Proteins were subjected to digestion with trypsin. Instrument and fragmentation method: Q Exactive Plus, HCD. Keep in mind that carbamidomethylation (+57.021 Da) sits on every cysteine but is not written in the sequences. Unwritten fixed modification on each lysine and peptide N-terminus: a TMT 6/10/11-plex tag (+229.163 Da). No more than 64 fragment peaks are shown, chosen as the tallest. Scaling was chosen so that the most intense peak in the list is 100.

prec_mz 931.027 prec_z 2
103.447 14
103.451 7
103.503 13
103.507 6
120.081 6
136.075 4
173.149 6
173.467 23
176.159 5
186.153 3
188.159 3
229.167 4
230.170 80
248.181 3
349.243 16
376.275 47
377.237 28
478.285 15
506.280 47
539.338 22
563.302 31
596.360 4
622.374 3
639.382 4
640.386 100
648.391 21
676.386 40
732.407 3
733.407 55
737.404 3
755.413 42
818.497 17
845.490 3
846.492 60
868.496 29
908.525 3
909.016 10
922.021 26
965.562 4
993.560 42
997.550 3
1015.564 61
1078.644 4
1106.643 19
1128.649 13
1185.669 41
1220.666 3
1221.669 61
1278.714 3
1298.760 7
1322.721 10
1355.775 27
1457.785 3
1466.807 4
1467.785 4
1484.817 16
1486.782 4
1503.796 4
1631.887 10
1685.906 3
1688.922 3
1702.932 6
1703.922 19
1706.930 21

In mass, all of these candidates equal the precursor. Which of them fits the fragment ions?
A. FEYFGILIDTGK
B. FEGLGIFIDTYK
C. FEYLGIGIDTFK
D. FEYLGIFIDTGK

The answer is B.

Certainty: very high
Fragment assignments:
- 120.081: immonium F
- 136.075: immonium Y
- 230.170: tag ion
- 349.243: a1
- 376.275: y1
- 377.237: b1
- 478.285: a2
- 506.280: b2
- 539.338: y2
- 563.302: b3
- 622.374: y3-H2O
- 640.386: y3
- 648.391: a4
- 676.386: b4
- 733.407: b5
- 737.404: y4-H2O
- 755.413: y4
- 818.497: a6
- 846.492: b6
- 868.496: y5
- 922.021: prec-H2O²⁺
- 965.562: a7
- 993.560: b7
- 997.550: y6-H2O
- 1015.564: y6
- 1078.644: a8
- 1106.643: b8
- 1128.649: y7
- 1185.669: y8
- 1221.669: b9
- 1298.760: y9
- 1322.721: b10
- 1355.775: y10
- 1466.807: y11-H2O
- 1484.817: y11